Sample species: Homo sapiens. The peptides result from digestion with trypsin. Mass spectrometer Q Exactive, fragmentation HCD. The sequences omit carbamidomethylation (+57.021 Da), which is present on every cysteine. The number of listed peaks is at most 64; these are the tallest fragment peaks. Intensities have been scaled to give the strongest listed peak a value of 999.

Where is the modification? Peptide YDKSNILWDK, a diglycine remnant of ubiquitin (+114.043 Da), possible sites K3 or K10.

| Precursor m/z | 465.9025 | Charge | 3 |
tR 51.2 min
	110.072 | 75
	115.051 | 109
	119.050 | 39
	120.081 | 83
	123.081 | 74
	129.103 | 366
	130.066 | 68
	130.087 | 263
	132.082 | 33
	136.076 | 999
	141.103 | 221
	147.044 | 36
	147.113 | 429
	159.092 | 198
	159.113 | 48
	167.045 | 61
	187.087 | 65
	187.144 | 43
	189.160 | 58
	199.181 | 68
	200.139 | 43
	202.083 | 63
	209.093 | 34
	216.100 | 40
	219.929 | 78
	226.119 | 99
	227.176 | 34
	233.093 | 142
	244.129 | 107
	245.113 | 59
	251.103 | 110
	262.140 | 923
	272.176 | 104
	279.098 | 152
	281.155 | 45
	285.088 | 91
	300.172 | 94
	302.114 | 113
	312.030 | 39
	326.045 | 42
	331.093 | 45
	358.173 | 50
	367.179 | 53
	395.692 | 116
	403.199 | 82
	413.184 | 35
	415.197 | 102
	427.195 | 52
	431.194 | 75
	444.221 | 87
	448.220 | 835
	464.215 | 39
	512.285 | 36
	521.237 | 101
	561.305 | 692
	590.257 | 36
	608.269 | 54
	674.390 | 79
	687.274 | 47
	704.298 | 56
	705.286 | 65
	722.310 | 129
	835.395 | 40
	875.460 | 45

Judged by y(2) at 262.140, y(3) at 448.220 and y(4) at 561.305, the fit is to K3 and not to K10. The modified site is K3, giving YDK(gg)SNILWDK.

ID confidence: high, 99%
Annotated peaks: 136.076 imm. Y | 262.140 y(2) | 448.220 y(3) | 561.305 y(4) | 147.113 y(1) | 129.103 y(1)-H2O | 130.087 y(1)-NH3 | 159.092 imm. W | 279.098 b(2) | 722.310 b(5) | 302.114 int WD | 251.103 a(2) | 244.129 y(2)-H2O | 272.176 int LW-CO | 415.197 int LWD | 521.237 b(3) | 300.172 int LW | 444.221 int K(gg)SN | 674.390 y(5) | 431.194 y(3)-NH3 | 199.181 int IL-CO | 705.286 b(5)-NH3 | 202.083 int SN | 245.113 y(2)-NH3 | 704.298 b(5)-H2O | 608.269 b(4) | 358.173 int DK(gg) | 875.460 y(7) | 281.155 y(4)^2+ | 216.100 y(3)-NH3^2+ | 835.395 b(6) | 590.257 b(4)-H2O | 227.176 int IL